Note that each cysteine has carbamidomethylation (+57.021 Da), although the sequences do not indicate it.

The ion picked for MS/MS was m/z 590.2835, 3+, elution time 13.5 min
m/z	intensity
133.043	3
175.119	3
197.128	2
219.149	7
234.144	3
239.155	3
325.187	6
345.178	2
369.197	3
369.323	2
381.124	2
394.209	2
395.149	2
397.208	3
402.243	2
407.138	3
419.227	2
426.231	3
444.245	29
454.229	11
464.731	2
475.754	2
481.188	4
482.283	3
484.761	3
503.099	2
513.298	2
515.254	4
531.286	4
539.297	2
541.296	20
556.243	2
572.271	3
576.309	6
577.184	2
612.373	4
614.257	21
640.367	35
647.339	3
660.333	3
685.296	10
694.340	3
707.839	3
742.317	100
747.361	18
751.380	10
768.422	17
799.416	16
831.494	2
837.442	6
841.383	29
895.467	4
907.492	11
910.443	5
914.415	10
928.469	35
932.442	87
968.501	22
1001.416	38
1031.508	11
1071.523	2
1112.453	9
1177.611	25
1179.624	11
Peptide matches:
1. KTDVPVQCVGACGYSK (99%)
PTMs: only the fixed ones
Chemical formula: C74H121N21O25S2
Calculated monoisotopic mass: 1767.8284 Da
Protein match: Uncharacterized protein (CHLRE_16g677000v5, A0A2K3CVB0)
Taxon: Chlamydomonas reinhardtii
Peak assignments: y_2 (234.144), y_3 (397.208), y_4 (454.229), y_5 (614.257), y_6 (685.296), y_7 (742.317), y_8 (841.383), y_9 (1001.416), b_3 (345.178), b_4 (444.245), b_5 (541.296), b_6 (640.367), b_7 (768.422), b_8++ (464.731), y_10-NH3 (1112.453), b_4-H2O (426.231), b_8-H2O (910.443), a_6 (612.373), internal-VP (197.128), internal-PVQ (325.187), internal-CGY (381.124), C(cam) immonium (133.043)
Another precursor seems to contribute: FVGQSEENIR [z=2] - y_1 (175.119), y_3 (402.243), y_4 (531.286), y_5 (660.333), y_6 (747.361), y_8 (932.442), y_9 (1031.508)

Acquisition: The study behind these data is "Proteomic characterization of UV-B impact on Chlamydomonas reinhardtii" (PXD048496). Organism of origin: Chlamydomonas reinhardtii. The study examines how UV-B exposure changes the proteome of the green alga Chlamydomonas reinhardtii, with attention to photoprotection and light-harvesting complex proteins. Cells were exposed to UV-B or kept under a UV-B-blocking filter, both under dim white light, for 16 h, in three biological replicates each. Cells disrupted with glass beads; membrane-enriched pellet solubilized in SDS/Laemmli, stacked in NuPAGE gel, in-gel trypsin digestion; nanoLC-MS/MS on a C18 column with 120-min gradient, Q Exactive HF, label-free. Sample details: material: cells, membrane-enriched pellet; treatment: control (UV-B blocked); time: 16 h; medium: High Salt Medium. Digestion was done with trypsin. Instrument for these spectra: Q Exactive HF.